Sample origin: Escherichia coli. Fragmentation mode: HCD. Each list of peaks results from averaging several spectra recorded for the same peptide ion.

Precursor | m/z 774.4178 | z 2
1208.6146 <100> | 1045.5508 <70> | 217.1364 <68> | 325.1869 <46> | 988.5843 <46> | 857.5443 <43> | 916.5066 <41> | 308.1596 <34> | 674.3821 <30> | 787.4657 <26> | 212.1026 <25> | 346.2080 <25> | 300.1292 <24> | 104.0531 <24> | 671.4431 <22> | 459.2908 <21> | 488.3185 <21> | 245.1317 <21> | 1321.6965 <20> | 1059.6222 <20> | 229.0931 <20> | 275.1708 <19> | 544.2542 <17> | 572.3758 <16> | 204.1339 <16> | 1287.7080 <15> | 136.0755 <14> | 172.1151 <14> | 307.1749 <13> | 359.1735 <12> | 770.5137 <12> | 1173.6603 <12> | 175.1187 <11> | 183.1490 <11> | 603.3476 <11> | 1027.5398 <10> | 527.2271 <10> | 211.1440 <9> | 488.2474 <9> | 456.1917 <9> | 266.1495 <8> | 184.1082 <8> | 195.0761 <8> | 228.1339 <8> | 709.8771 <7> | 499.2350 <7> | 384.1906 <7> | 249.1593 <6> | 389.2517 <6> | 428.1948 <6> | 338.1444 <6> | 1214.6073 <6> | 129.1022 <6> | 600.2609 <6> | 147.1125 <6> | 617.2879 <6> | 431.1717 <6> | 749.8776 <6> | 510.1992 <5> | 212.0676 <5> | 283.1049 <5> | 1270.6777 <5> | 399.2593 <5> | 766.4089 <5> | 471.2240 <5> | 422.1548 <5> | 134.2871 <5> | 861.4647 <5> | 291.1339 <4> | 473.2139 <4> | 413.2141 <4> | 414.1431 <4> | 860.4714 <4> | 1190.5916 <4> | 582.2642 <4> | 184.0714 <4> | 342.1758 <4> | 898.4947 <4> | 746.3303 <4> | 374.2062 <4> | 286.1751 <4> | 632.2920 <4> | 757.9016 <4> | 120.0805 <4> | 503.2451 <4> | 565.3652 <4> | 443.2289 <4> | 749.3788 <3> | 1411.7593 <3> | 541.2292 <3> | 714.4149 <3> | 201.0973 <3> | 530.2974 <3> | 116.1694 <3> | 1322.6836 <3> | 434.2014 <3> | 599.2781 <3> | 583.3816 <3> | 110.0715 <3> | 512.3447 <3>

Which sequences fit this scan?
MLNNAM[+15.9949]SVVILAAGK
Confidence: 0.90
Could also be: M[+15.9949]LNNAMSVVILAAGK (0.05)

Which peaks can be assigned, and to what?
104.05	Imm-M
129.10	y1-18
147.11	y1
204.13	y2
217.14	a2
245.13	b2
275.17	y3
286.18	int(SVV)
300.13	int(NNA)
342.18	int(LNN)
346.21	y4
359.17	b3
399.26	int(SVVI)
413.21	int(LNNA)
456.19	b4-17
459.29	y5
473.21	b4
527.23	b5-17
544.25	b5
572.38	y6
671.44	y7
770.51	y8
857.54	y9